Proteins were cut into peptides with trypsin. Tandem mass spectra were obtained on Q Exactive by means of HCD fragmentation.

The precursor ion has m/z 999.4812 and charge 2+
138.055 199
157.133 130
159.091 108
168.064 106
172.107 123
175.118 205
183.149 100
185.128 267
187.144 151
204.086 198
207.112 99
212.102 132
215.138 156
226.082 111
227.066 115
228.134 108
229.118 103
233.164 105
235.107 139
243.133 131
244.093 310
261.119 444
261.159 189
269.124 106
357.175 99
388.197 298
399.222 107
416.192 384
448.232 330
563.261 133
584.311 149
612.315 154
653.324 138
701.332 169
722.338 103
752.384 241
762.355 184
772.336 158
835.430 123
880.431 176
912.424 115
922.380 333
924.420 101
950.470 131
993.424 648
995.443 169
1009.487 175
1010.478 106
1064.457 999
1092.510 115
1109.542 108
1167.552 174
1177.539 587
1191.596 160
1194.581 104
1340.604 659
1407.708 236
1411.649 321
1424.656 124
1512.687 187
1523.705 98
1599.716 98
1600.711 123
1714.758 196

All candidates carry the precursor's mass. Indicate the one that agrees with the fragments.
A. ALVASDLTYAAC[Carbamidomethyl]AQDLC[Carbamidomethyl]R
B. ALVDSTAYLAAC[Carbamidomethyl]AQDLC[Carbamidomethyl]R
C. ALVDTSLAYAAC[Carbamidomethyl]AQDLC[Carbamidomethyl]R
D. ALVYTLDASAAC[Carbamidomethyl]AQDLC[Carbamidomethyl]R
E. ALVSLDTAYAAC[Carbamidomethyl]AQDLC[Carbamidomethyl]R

Option B, ALVDSTAYLAAC[Carbamidomethyl]AQDLC[Carbamidomethyl]R. Matching b and y ions: 9 for A, 15 for B, 12 for C, 9 for D and 9 for E.

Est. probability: 90%
Peak labels: 157.13 = a2 | 175.12 = y1 | 185.13 = b2 | 207.11 = internal-AY-CO | 229.12 = internal-DL | 235.11 = internal-AY | 244.09 = internal-QD | 357.18 = internal-QDL | 399.22 = b4 | 416.19 = internal-LAAC[Carbamidomethyl] | 448.23 = y3 | 563.26 = y4 | 762.36 = y6 | 922.38 = y7 | 993.42 = y8 | 1064.46 = y9 | 1177.54 = y10 | 1340.60 = y11 | 1411.65 = y12 | 1512.69 = y13 | 1599.72 = y14 | 1600.71 = y14 iso1 | 1714.76 = y15